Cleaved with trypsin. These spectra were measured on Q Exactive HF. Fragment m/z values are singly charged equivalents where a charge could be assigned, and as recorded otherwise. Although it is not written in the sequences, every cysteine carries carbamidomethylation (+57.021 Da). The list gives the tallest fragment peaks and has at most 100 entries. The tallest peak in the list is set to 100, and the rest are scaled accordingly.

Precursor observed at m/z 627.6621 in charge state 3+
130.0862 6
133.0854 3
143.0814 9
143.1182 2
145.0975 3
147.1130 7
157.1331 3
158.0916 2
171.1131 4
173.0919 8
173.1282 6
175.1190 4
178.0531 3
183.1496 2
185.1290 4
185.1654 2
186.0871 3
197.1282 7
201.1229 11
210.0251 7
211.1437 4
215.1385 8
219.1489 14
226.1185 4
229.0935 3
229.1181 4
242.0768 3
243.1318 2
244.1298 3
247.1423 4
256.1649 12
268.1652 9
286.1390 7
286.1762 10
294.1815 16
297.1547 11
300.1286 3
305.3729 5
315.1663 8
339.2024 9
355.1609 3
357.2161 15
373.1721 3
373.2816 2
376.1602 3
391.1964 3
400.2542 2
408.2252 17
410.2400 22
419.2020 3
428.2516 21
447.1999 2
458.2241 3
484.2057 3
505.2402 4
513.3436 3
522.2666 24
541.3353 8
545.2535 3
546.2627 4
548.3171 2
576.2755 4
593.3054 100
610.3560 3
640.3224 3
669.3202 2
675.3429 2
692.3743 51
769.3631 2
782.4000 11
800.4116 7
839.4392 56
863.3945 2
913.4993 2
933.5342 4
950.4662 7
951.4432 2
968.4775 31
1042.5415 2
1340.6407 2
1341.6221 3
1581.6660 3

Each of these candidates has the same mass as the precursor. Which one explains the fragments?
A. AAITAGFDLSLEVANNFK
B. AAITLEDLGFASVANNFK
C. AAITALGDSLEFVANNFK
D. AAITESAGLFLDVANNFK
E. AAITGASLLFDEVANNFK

C (AAITALGDSLEFVANNFK). Matches (b and y ions) = 11 for A, 10 for B, 18 for C, 10 for D and 10 for E.

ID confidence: very strong, 99%
Peaks accounted for: {"130.0862": "y1-17", "143.0814": "b2", "143.1182": "int LG-28", "145.0975": "int TA-28", "147.1130": "y1", "157.1331": "int AI-28", "158.0916": "int AN-28", "171.1131": "int LG", "173.0919": "int TA", "173.1282": "int SL-28", "185.1290": "int AI", "186.0871": "int AN", "197.1282": "int IT-18", "201.1229": "int SL", "215.1385": "int IT", "219.1489": "int FV-28", "229.0935": "int NN", "243.1318": "int LE", "247.1423": "int FV", "256.1649": "b3", "268.1652": "int AIT-18", "286.1390": "int LGD", "286.1762": "int AIT", "294.1815": "y2", "297.1547": "y5(2+)", "300.1286": "int ANN", "339.2024": "b4-18", "357.2161": "b4", "373.1721": "int LGDS", "376.1602": "int NNF", "391.1964": "y3-17", "400.2542": "a5", "408.2252": "y3", "410.2400": "b5-18", "428.2516": "b5", "447.1999": "int ANNF", "505.2402": "y4-17", "513.3436": "a6", "522.2666": "y4", "541.3353": "b6", "576.2755": "y5-17", "593.3054": "y5", "675.3429": "y6-17", "692.3743": "y6", "782.4000": "b9-18", "800.4116": "b9", "839.4392": "y7", "913.4993": "b10", "950.4662": "y8-18", "951.4432": "y8-17", "968.4775": "y8", "1042.5415": "b11", "1340.6407": "y12"}